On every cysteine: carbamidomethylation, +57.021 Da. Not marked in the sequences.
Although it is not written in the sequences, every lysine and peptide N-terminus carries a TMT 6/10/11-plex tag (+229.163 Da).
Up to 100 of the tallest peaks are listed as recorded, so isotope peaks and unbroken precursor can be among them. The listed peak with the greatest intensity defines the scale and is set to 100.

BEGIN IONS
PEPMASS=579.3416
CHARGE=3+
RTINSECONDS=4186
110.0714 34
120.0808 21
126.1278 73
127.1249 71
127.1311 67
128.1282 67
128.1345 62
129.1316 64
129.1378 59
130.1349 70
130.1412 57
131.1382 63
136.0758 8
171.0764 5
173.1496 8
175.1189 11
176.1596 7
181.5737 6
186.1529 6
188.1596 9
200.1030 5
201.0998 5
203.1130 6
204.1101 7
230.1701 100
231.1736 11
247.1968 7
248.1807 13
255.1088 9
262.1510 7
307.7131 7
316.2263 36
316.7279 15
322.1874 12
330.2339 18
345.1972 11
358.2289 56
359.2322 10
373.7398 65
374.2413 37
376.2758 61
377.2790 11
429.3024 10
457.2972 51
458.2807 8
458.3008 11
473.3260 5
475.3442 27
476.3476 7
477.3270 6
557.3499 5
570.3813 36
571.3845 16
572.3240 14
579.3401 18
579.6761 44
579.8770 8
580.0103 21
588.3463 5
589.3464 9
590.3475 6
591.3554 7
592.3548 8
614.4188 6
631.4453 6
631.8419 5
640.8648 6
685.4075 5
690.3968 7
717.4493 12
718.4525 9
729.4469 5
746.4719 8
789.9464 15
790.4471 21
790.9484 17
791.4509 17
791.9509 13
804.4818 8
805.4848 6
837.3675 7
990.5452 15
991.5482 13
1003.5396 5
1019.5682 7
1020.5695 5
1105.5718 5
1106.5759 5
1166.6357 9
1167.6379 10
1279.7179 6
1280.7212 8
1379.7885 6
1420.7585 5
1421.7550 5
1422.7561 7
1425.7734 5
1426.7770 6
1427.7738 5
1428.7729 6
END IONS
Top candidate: QVLFSADDRVK - very high
Modifications: only the fixed ones | Formula: C72[13C]8H132N18[15N]2O22 | Mass error: -0.3 ppm | Cleavages seen: 9 of 10 | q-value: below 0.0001 | Measured neutral mass: 1735.003 Da
Matched peaks: 376.2758 (y1+), 475.3442 (y2+), 631.4453 (y3+), 316.2263 (y3++), 746.4719 (y4+), 373.7398 (y4++), 1019.5682 (y7+), 1166.6357 (y8+), 1279.7179 (y9+), 358.2289 (b1+), 457.2972 (b2+), 570.3813 (b3+), 717.4493 (b4+), 804.4818 (b5+), 990.5452 (b7+), 1105.5718 (b8+), 614.4188 (y3-NH3+), 307.7131 (y3-NH3++), 729.4469 (y4-NH3+), 330.2339 (a1+), 429.3024 (a2+), 579.3401 (precursor+++), 120.0808 (imm F), 230.1701 (tag ion), 126.1278 (tag reporter), 127.1249 (tag reporter), 127.1311 (tag reporter), 128.1282 (tag reporter), 128.1345 (tag reporter), 129.1316 (tag reporter), 129.1378 (tag reporter), 130.1349 (tag reporter), 130.1412 (tag reporter), 131.1382 (tag reporter), 231.1736 (tag ion isotope), 316.7279 (y3++ isotope), 359.2322 (b1+ isotope), 374.2413 (y4++ isotope), 377.2790 (y1+ isotope), 458.3008 (b2+ isotope), 476.3476 (y2+ isotope), 571.3845 (b3+ isotope), 718.4525 (b4+ isotope), 805.4848 (b5+ isotope), 991.5482 (b7+ isotope), 1020.5695 (y7+ isotope), 1106.5759 (b8+ isotope), 1167.6379 (y8+ isotope), 1280.7212 (y9+ isotope)

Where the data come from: The sample analysed here came from Mus musculus. Recorded for this sample: strain: C57BL/6J background; material: hippocampus; time: postnatal day 20; extract: total proteome (phospho-enrichment flow-through), high-pH reversed-phase fraction; tmt mix: 5 control and 5 Ndr1/2 double knockout hippocampi; fraction: high-pH fraction 4. Cleavage enzyme: trypsin. Setup: Orbitrap Eclipse, HCD.